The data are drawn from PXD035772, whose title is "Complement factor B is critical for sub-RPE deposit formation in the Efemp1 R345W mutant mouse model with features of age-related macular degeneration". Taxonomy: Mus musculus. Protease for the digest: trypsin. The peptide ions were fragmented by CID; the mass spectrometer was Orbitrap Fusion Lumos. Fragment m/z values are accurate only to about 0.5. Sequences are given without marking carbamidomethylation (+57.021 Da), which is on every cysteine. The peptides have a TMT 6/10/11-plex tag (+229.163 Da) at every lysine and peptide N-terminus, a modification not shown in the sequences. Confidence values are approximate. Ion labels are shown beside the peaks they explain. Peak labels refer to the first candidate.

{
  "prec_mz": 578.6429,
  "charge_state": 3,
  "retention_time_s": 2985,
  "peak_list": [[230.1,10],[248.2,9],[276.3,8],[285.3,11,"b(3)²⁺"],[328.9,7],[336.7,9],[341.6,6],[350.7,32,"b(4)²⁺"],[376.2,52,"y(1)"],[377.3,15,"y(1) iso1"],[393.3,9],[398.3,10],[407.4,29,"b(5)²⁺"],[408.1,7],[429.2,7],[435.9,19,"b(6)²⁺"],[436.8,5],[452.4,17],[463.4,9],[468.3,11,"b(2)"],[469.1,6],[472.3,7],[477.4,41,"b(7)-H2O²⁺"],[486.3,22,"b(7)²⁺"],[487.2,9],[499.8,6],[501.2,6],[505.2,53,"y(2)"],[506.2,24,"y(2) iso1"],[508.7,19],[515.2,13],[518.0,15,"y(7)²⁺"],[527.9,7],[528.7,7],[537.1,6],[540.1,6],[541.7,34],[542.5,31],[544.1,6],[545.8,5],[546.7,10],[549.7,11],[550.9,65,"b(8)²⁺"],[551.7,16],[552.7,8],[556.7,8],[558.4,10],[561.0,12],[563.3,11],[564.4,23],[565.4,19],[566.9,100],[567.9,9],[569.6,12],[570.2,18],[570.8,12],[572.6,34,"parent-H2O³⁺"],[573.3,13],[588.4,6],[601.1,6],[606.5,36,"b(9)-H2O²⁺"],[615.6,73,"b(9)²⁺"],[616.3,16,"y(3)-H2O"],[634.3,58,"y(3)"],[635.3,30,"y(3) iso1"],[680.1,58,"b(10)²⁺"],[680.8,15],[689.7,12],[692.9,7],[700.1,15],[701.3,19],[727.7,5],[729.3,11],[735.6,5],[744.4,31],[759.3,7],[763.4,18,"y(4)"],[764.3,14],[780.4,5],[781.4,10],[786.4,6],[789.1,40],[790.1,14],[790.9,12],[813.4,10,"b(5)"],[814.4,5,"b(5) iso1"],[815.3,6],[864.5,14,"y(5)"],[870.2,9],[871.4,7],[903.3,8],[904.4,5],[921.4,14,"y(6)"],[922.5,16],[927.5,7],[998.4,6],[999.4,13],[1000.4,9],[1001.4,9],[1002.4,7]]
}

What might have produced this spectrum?
#1 THTMLGTEEEK - 0.99

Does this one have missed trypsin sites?
Missed cleavages: none.

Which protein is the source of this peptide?
WASH complex subunit 1 (Washc1, Q8VDD8), residues 199 to 209.

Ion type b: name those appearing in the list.
b2, b3, b4, b5, b6, b7, b8, b9 and b10.

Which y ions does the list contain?
y1, y2, y3, y4, y5, y6 and y7.